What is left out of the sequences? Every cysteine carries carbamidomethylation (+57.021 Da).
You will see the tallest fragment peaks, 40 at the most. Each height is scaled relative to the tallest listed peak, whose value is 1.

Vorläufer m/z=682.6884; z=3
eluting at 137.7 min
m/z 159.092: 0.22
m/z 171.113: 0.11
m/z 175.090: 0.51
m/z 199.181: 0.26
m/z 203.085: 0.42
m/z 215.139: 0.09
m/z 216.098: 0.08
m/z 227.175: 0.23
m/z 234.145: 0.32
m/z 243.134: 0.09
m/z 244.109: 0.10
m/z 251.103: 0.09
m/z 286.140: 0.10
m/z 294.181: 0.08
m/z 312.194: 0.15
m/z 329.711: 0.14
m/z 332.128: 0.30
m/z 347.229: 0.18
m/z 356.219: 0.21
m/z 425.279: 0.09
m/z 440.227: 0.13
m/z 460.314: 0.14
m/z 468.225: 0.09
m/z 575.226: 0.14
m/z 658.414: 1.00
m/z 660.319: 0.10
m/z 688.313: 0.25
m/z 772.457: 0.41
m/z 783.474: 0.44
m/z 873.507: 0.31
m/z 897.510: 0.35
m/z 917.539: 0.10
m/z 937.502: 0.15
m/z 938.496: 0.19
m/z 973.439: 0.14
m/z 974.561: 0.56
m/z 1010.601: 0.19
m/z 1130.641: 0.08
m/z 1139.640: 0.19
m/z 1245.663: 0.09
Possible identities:
1. AMEWGILDGVTTNPTLISK (confidence 0.99)
Modified residues: none | Formula: C91H148N22O29S | Monoisotopic mass: 2045.0503 Da | Intensity explained: 69% | Protein: Probable transaldolase (tal, O66520) | Species: Aquifex aeolicus | Order taken from the database: A1-M2, W4-G5, P14-T15, S18-K19
Fragment ions: 159.092 [imm W], 171.113 [int(GI)], 175.090 [a2], 203.085 [b2], 215.139 [int(TL)], 216.098 [int(TN)], 234.145 [y2], 244.109 [int(WG)], 286.140 [int(LDG)], 294.181 [int(PTL-H2O)], 312.194 [int(PTL)], 329.711 [y6++], 332.128 [b3], 347.229 [y3], 425.279 [int(PTLI)], 460.314 [y4], 575.226 [b5], 658.414 [y6], 660.319 [a6], 688.313 [b6], 772.457 [y7], 873.507 [y8], 973.439 [b9], 974.561 [y9], 1130.641 [y11], 1245.663 [y12]
Likely also present: LLEINPLAIVDR (2+, m/z 683.41): 227.175 [b2], 356.219 [b3], 783.474 [y7], 897.510 [y8], 1010.601 [y9], 1139.640 [y10]

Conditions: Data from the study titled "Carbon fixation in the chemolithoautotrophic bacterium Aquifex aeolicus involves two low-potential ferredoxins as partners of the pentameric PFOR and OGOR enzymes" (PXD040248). The sample originates from Aquifex aeolicus. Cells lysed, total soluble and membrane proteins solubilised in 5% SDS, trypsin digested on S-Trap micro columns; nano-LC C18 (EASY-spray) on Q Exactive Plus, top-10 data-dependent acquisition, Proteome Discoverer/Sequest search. Sample details: strain: VF5; material: cells; medium: SME mineral medium with thiosulfate under H2/CO2; time: late exponential phase; extract: total protein extract (5% SDS), S-Trap digestion. Enzymatic digestion was performed using trypsin. Dissociation method: HCD.